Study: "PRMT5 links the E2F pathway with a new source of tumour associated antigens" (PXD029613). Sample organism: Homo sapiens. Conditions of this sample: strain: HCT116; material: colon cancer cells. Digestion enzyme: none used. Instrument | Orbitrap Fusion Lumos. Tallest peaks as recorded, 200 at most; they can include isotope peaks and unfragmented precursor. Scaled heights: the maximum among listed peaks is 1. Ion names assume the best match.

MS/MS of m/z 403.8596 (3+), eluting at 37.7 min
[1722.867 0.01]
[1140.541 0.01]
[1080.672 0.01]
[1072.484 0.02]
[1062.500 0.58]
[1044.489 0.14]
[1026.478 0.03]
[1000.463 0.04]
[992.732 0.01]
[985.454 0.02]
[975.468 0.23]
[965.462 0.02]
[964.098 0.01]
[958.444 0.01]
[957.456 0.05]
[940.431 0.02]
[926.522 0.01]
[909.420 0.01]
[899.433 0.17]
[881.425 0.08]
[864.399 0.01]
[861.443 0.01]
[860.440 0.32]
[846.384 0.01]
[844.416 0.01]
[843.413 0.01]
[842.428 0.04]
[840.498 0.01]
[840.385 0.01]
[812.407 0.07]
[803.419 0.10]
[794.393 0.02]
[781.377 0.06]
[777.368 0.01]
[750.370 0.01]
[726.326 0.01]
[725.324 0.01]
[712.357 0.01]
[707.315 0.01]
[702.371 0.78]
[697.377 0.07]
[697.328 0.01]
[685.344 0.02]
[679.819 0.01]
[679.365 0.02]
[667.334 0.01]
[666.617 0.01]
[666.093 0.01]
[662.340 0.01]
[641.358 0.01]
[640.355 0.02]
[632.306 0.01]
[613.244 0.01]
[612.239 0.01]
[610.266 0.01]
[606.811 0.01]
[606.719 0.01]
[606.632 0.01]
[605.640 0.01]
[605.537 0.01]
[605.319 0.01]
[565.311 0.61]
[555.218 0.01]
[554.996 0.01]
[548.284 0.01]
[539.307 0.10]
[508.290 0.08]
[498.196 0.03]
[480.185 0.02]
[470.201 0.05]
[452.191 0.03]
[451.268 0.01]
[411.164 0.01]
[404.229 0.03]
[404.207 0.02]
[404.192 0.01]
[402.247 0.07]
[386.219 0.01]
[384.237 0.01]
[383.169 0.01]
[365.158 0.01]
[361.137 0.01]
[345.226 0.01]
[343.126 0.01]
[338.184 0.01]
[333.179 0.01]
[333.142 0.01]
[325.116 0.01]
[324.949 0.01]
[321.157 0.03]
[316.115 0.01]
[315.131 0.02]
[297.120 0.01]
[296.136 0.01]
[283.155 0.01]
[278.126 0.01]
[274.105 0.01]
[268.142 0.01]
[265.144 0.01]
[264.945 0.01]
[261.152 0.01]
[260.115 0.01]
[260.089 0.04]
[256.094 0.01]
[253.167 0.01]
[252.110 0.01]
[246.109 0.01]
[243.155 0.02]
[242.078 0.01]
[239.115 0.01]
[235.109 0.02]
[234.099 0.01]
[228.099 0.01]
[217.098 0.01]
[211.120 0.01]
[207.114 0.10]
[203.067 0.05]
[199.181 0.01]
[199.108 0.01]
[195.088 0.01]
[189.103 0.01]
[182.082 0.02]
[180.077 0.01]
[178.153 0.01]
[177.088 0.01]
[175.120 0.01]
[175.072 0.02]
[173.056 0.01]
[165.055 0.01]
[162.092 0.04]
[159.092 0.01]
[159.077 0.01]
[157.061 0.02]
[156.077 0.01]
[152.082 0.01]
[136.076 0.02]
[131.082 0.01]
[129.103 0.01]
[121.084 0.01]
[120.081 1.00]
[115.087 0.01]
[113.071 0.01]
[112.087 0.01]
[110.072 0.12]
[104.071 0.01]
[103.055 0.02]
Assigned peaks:
y1 +Y 182.082
y2 +R 338.184
y3 +L 451.268
y4 +G 508.290
y5 +G 565.311
y6 +H 702.371
y7 +T 803.419
y8 +G 860.440
y9 +D 975.468
y10 +S 1062.500
b2 +FS 235.109
y2-NH3 321.157
y5-NH3 548.284
y6-NH3 685.344
y8-H2O 842.428
y8-NH3 843.413
y9-H2O 957.456
y9-NH3 958.444
y10-H2O 1044.489
b2-H2O 217.098
a2 207.114
internal GT-CO 131.082
internal GT 159.077
internal DG 173.056
internal SD-CO 175.072
internal HG 195.088
internal SD 203.067
internal TH-CO 211.120
internal TH 239.115
internal SDG-H2O 242.078
internal HGG 252.110
internal DGT-H2O 256.094
internal SDG 260.089
internal DGT 274.105
internal GTH-H2O 278.126
internal GTH 296.136
internal SDGT 361.137
internal GGLR 384.237
internal DGTH 411.164
imm H 110.072
imm R-NH3 112.087
imm F 120.081
imm Y 136.076
imm F 13C 121.084
y8-NH3 13C 844.416
y8 13C 861.443
Leading candidate: FSDGTHGGLRY (prob. 99%)
Modified residues: none; Chemical formula: C53H76N16O17; Calculated monoisotopic mass: 1208.5574 Da; Bond coverage: 10 of 10; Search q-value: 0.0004; Precursor neutral mass: 1208.557 Da; Residues whose order the peaks leave open: none